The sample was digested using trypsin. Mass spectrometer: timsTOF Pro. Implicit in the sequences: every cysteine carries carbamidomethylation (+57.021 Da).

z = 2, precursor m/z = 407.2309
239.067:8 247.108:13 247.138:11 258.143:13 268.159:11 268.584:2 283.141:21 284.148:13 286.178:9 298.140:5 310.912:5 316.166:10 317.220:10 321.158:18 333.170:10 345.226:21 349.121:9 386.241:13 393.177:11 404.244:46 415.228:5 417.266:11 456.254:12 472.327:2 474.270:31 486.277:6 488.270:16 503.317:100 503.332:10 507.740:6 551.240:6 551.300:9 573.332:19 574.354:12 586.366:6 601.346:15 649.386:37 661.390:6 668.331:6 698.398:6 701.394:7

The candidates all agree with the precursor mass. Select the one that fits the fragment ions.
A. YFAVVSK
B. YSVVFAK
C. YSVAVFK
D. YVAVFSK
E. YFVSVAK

E, peptide YFVSVAK. b and y ion matches: 1 for A, 0 for B, 0 for C, 0 for D and 3 for E.

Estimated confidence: 0.90
Assignments: 258.143 is int. SVA; 283.141 is a2; 286.178 is int. VSV; 317.220 is y3; 386.241 is y4-H2O; 404.244 is y4; 503.317 is y5